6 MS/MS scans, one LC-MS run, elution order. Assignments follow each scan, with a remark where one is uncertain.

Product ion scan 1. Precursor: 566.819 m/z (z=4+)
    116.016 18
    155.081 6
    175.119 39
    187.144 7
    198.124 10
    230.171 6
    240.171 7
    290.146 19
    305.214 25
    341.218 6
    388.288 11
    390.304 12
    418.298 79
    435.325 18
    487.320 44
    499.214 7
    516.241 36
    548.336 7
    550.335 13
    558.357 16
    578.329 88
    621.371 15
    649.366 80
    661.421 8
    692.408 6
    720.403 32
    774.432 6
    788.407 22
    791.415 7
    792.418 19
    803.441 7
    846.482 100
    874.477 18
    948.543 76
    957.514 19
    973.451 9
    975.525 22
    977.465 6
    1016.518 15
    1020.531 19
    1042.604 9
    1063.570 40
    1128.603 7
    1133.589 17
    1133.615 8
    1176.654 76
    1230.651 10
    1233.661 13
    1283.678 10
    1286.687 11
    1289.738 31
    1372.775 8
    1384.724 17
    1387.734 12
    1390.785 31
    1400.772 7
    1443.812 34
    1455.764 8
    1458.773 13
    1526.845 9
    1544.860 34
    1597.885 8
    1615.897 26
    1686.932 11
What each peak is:
y1 +R	175.12
y2 +D	290.15
y4 +PE	516.24
y5 +K(tmtpro)	948.54
y6 +D	1063.57
y7 +L	1176.65
y8 +I	1289.74
y9 +T(-h2o)	1372.78
y10 +A	1443.81
y11 +T	1544.86
y12 +A	1615.90
y13 +A	1686.93
b1 +(tmtpro)-L	418.30
b2 +C(cam)	578.33
b3 +A	649.37
b4 +A	720.40
b7 +TAT(-h2o)	975.53
y4-NH3	499.21
y11-H2O	1526.85
y12-H2O	1597.89
b5-H2O	803.44
b6-H2O	874.48
b7-H2O	957.51
a1	390.30
a2	550.34
a3	621.37
a4	692.41
int. AT(-h2o)	155.08
int. DK(tmtpro)	548.34
int. LDK(tmtpro)	661.42
int. DK(tmtpro)PE	774.43
tag ion	305.21
Best candidate: (tmtpro)-LC(cam)AATAT(-h2o)ILDK(tmtpro)PEDR - tentative, 45%; or (tmtpro)-LC(cam)AAT(-h2o)ATILDK(tmtpro)PEDR - tentative, 40%
Source protein: D-dopachrome decarboxylase (Ddt, P80254)
Observed mass: 2263.247 Da

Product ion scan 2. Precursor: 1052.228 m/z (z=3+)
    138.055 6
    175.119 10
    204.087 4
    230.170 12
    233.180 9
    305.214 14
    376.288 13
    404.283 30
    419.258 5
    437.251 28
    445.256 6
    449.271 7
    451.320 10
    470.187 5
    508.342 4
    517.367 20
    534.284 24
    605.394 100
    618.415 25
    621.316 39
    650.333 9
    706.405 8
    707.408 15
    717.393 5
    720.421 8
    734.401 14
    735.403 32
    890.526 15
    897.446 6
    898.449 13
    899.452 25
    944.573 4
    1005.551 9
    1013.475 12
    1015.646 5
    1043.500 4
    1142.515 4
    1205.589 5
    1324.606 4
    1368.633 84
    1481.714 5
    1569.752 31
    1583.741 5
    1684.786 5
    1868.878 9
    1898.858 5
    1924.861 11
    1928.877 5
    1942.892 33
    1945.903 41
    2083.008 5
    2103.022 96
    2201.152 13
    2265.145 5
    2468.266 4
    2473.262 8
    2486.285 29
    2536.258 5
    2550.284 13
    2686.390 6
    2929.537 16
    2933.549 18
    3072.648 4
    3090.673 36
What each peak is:
y1 +K(tmtpro)	451.32
y2 +G	508.34
y3 +P	605.39
y4 +D	720.42
y6 +GL	890.53
y7 +D	1005.55
b1 +(tmtpro)-V	404.28
b2 +L	517.37
b3 +T	618.42
b6 +PTQ	944.57
b17	2265.15
b20 +GLD	2550.28
y6-NH3++	437.25
y20-CH4SO	2473.26
b17-CH4SO	2201.15
b20-CH4SO	2486.29
a1	376.29
tag ion	305.21
Best candidate: (tmtpro)-VLTPTQVM(ox)NRPSSISW(diox)DGLDPGK(tmtpro) - doubtful, 35%
Observed mass: 3153.662 Da

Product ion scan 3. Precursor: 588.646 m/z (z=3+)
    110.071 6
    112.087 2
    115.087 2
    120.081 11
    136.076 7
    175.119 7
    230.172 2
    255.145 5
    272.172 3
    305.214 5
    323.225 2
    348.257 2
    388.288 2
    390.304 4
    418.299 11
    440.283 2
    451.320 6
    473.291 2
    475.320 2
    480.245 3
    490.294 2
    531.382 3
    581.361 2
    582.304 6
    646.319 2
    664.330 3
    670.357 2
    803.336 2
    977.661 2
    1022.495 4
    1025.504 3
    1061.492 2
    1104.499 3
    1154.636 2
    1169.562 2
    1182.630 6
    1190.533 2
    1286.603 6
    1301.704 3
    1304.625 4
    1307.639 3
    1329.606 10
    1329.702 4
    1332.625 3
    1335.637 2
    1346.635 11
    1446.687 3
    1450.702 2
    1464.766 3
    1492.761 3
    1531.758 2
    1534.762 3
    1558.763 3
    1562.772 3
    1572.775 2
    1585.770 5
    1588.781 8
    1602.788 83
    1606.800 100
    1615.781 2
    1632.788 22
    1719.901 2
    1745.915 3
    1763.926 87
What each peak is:
y1 +R	175.12
y2 +P	272.17
y4 +FY	582.30
y11	1346.64
b1 +(tmtpro)-I	418.30
b8	1182.63
b9 +F	1329.70
b10 +Y	1492.76
y2-NH3	255.15
y6-NH3	803.34
y9-NH3	1104.50
y11-NH3	1329.61
b11-NH3	1572.78
a1	390.30
a8	1154.64
a9	1301.70
a10	1464.77
p	1763.93
imm R-NH3	112.09
imm F	120.08
imm Y	136.08
tag ion	305.21
Best candidate: (tmtpro)-IPQSTLSEFYPR + a sodium ion in place of a proton (+21.982 Da) (site open) - tentative, 40%
Observed mass: 1762.916 Da

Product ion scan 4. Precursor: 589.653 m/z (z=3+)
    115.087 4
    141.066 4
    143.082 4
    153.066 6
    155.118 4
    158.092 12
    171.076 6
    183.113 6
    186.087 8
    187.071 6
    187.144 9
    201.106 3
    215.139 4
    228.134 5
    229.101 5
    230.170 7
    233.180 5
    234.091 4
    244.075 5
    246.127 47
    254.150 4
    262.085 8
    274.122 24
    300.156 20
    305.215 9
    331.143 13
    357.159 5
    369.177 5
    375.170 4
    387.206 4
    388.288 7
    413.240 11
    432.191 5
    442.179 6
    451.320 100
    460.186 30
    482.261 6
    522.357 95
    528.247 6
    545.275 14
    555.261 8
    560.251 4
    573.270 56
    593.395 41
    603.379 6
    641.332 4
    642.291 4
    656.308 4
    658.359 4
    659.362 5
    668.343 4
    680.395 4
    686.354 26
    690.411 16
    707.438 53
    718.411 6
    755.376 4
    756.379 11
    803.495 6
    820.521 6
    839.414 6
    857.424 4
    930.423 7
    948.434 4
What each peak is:
y1 +K(tmtpro)	451.32
y2 +A	522.36
y3 +A	593.40
y4 +N	707.44
y5 +L	820.52
b2 +C(cam)L	274.12
b3 +G	331.14
b4 +E	460.19
b5 +L	573.27
b6 +I	686.35
y4-NH3	690.41
y5-NH3	803.50
b4-H2O	442.18
b5-H2O	555.26
b6-H2O	668.34
a2	246.13
a4	432.19
a5	545.28
a6	658.36
int. AA-CO	115.09
int. AA	143.08
int. NA-CO	158.09
int. NA	186.09
int. GE	187.07
int. TL-CO	187.14
int. TL	215.14
int. LN	228.13
int. C(cam)T-CO	234.09
int. C(cam)T-H2O	244.08
int. C(cam)T	262.09
int. LGE	300.16
int. IC(cam)T-H2O	357.16
int. IC(cam)T	375.17
int. LIC(cam)	387.21
int. LGEL	413.24
tag ion	305.22
Best candidate: C(cam)LGELIC(cam)TLNAAK(tmtpro) - confident, 99%
Theoretical neutral mass: 1765.9391 Da
Bonds covered: 10 of 12
Observed mass: 1765.937 Da

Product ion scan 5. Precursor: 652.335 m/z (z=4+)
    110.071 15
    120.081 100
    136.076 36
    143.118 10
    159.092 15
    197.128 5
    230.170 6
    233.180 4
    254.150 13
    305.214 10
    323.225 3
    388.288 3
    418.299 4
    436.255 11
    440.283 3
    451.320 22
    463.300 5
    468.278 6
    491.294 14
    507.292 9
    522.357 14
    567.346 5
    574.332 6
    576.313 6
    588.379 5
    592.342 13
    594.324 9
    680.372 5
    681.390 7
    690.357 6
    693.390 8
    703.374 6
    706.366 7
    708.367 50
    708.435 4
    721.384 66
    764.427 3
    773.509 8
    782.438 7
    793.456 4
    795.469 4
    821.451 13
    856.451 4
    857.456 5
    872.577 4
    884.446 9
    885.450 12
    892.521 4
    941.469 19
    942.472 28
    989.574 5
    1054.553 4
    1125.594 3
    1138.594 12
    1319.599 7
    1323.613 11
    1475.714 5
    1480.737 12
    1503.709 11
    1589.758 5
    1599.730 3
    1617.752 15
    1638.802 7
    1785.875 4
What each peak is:
y1 +K(tmtpro)	451.32
y2 +A	522.36
y3 +W	708.44
y4 +S	795.47
y5 +P	892.52
y6 +P	989.57
y10	1480.74
y12 +GT	1638.80
y13 +F	1785.88
b1 +(tmtpro)-M	436.26
b2 +A	507.29
b3 +S	594.32
b4 +N	708.37
b5 +I	821.45
b11	1503.71
b12 +N	1617.75
y14-NH3++	941.47
b3-H2O	576.31
b4-H2O	690.36
b12-H2O	1599.73
a4	680.37
a5	793.46
a11	1475.71
a12	1589.76
imm F	120.08
imm W	159.09
tag ion	305.21
Best candidate: (tmtpro)-MASNIFGTPEENPPSWAK(tmtpro) with a sodium ion in place of a proton (+21.982 Da); the site is not settled - fairly confident, 90%
Source protein: Jupiter microtubule associated homolog 1 (Jpt1, Q6AXU6)
Observed mass: 2605.311 Da

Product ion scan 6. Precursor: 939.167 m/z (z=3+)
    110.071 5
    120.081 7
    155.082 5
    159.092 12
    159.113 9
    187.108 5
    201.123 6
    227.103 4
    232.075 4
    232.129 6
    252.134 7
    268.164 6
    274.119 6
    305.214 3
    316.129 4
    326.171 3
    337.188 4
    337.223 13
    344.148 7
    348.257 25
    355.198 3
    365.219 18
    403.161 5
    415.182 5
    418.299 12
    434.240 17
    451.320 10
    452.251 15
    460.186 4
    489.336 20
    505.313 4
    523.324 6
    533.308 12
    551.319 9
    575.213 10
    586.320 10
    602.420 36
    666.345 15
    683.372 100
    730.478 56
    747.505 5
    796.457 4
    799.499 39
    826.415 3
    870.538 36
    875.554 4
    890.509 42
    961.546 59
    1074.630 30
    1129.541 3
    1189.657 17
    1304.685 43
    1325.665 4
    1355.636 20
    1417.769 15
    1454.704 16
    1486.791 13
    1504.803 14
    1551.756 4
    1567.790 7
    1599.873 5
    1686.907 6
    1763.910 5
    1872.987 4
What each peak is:
y2 +VN	232.13
y6	586.32
y7 +P	683.37
y8 +L	796.46
b1 +(tmtpro)-L	418.30
b2 +A	489.34
b3 +L	602.42
b4 +Q	730.48
b5 +C(cam)	890.51
b6 +A	961.55
b7 +L	1074.63
b8 +D	1189.66
b9 +D	1304.69
b10 +I	1417.77
b11 +S	1504.80
y7-NH3	666.35
b11-H2O	1486.79
b12-H2O	1599.87
b13-H2O	1686.91
b14-H2O	1872.99
int. PG	155.08
int. SV-CO	159.11
int. SV	187.11
int. IS	201.12
int. C(cam)A	232.08
int. PPG	252.13
int. PGL	268.16
int. SW	274.12
int. WE	316.13
int. LDD	344.15
int. PGLS	355.20
int. LPPG	365.22
int. SWE	403.16
int. ALDD	415.18
int. PPGLS	452.25
int. C(cam)ALD	460.19
int. PPGLSV	551.32
imm W	159.09
tag ion	305.21
Best candidate: (tmtpro)-LALQC(cam)ALDDISLSWELPPGLSVN - confident, 99%
Theoretical neutral mass: 2814.4798 Da
Bonds covered: 15 of 22
Observed mass: 2814.479 Da

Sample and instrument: Taxonomy: Rattus norvegicus. The sample: material: hippocampus; time: aged (70 weeks old at start); tmt mix: ethanol gavage and water gavage rats; fraction: 8. Proteolysis was carried out with trypsin. The instrument in this experiment was Q Exactive HF.